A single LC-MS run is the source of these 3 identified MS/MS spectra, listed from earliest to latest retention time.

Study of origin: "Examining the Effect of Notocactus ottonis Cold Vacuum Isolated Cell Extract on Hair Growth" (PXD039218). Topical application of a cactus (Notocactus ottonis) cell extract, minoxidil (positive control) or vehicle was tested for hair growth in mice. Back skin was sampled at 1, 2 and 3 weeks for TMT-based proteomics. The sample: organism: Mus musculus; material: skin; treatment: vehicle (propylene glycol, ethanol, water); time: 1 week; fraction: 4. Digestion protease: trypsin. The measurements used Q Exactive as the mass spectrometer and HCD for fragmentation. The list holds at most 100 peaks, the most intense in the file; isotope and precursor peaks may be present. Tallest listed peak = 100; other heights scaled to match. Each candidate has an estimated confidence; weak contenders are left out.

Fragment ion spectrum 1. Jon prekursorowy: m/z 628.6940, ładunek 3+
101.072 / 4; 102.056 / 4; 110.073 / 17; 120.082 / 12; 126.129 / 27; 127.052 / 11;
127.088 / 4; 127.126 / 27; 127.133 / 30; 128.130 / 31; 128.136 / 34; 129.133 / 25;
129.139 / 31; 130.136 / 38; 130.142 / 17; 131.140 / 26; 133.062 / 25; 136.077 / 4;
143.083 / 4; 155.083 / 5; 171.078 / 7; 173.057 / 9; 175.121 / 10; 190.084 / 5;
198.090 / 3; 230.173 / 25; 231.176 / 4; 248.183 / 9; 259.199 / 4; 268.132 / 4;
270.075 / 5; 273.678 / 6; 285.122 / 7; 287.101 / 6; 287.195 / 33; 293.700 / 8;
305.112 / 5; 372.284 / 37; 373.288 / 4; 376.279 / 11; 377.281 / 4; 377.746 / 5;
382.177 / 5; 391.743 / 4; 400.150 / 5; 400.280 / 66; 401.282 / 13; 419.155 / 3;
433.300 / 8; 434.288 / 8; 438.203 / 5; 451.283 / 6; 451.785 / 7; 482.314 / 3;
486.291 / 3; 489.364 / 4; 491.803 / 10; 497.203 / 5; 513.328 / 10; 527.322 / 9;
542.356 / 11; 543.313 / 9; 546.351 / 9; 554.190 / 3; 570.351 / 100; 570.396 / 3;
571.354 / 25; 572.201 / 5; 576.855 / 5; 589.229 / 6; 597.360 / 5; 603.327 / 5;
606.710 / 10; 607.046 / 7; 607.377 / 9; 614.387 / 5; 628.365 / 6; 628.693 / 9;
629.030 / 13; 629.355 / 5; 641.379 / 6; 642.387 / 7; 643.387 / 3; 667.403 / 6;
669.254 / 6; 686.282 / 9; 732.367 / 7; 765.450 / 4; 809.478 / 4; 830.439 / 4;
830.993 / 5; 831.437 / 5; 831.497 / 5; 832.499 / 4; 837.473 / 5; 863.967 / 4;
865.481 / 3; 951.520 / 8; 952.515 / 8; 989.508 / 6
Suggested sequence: [TMT6plex]-VREPAISAVEQTAQR
Estimated confidence: highly likely, 90%
Peaks accounted for: 101.072 is imm Q, 102.056 is imm E, 126.129 is reporter ion, 127.126 is reporter ion, 127.133 is reporter ion, 128.130 is reporter ion, 128.136 is reporter ion, 129.133 is reporter ion, 129.139 is reporter ion, 130.136 is reporter ion, 130.142 is reporter ion, 131.140 is reporter ion, 175.121 is y1, 230.173 is tag ion, 231.176 is tag ion isotope, 391.743 is b5++, 491.803 is b7++, 527.322 is b8++, 576.855 is b9++, 597.360 is b3-NH3, 603.327 is y5, 614.387 is b3, 628.693 is prec+++, 629.030 is prec+++ isotope, 641.379 is b10++, 732.367 is y6, 765.450 is b5-NH3, 831.437 is y7, 989.508 is y9

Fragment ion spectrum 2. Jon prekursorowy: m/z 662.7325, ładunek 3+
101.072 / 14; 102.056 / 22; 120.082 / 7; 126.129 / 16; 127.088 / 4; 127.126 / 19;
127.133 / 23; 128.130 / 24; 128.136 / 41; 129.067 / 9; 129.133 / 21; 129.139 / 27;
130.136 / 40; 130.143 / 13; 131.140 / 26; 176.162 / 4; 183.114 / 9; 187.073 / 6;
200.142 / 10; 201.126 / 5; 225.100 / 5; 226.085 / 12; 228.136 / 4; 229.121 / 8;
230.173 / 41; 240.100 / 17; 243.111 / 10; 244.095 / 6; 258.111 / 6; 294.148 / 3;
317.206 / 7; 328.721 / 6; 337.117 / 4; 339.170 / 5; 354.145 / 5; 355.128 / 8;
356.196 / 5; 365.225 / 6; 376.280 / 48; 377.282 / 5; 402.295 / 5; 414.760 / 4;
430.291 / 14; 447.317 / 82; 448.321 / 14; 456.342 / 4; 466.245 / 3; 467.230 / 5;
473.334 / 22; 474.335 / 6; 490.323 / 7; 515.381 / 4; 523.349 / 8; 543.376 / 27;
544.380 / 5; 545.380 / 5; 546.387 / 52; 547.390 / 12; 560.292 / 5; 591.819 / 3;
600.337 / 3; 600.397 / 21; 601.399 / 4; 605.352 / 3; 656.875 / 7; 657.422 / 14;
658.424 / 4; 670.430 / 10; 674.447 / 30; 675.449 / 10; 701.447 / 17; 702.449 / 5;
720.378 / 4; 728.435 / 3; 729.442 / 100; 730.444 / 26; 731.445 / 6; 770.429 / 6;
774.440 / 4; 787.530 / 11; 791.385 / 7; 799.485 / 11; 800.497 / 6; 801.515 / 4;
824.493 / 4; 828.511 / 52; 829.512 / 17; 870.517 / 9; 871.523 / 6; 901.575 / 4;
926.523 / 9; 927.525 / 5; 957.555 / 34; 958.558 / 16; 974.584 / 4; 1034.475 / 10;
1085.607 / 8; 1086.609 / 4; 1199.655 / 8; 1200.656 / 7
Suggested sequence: [TMT6plex]-SLLGEVEQNLQVAK[TMT6plex]
Estimated confidence: almost certain, 99%
Peaks accounted for: 101.072 is imm Q, 102.056 is imm E, 126.129 is reporter ion, 127.126 is reporter ion, 127.133 is reporter ion, 128.130 is reporter ion, 128.136 is reporter ion, 129.133 is reporter ion, 129.139 is reporter ion, 130.136 is reporter ion, 130.143 is reporter ion, 131.140 is reporter ion, 187.073 is int(GE), 200.142 is int(NL-CO), 201.126 is int(EV-CO), 228.136 is int(NL), 229.121 is int(EV), 230.173 is tag ion, 240.100 is int(EQ-H2O), 243.111 is int(QN), 258.111 is int(EQ), 317.206 is b1, 356.196 is int(QNL), 376.280 is y1, 377.282 is y1 isotope, 402.295 is a2, 430.291 is b2, 447.317 is y2, 448.321 is y2 isotope, 515.381 is a3, 543.376 is b3, 544.380 is b3 isotope, 546.387 is y3, 547.390 is y3 isotope, 600.397 is b4, 601.399 is b4 isotope, 657.422 is y4-NH3, 658.424 is y4-NH3 isotope, 674.447 is y4, 675.449 is y4 isotope, 701.447 is a5, 702.449 is a5 isotope, 729.442 is b5, 730.444 is b5 isotope, 731.445 is b5 2nd isotope, 787.530 is y5, 828.511 is b6, 829.512 is b6 isotope, 901.575 is y6, 957.555 is b7, 958.558 is b7 isotope, 1085.607 is b8, 1086.609 is b8 isotope, 1199.655 is b9, 1200.656 is b9 isotope

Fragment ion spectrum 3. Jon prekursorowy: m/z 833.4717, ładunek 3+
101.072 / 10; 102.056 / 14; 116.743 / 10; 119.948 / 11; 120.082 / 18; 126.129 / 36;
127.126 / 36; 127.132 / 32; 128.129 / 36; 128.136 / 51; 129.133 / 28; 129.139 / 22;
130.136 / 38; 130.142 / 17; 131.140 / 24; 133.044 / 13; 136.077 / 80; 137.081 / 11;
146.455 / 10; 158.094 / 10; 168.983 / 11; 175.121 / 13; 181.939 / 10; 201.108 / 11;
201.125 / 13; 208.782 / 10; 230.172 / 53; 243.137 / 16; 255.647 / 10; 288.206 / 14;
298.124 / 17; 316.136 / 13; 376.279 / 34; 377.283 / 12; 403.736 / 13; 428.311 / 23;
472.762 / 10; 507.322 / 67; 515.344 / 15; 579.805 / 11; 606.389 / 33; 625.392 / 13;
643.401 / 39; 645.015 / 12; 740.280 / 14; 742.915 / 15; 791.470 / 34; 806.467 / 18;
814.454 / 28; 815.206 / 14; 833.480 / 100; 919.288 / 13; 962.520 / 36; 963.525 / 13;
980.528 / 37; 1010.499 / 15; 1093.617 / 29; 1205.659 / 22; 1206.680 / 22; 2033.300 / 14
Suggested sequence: [TMT6plex]-VVSQYSSLLSPMSVNAVMK[TMT6plex]
Estimated confidence: almost certain, 99%
Peaks accounted for: 101.072 is imm Q, 126.129 is reporter ion, 127.126 is reporter ion, 127.132 is reporter ion, 128.129 is reporter ion, 128.136 is reporter ion, 129.133 is reporter ion, 129.139 is reporter ion, 130.136 is reporter ion, 130.142 is reporter ion, 131.140 is reporter ion, 136.077 is imm Y, 137.081 is imm Y isotope, 201.125 is int(SL), 230.172 is tag ion, 298.124 is int(SPM-H2O), 316.136 is int(SPM), 376.279 is y1, 377.283 is y1 isotope, 428.311 is b2, 507.322 is y2, 515.344 is b3, 606.389 is y3, 625.392 is b4-H2O, 643.401 is b4, 791.470 is y5, 806.467 is b5, 962.520 is b7-H2O, 963.525 is b7-H2O isotope, 980.528 is b7, 1093.617 is b8, 1205.659 is y9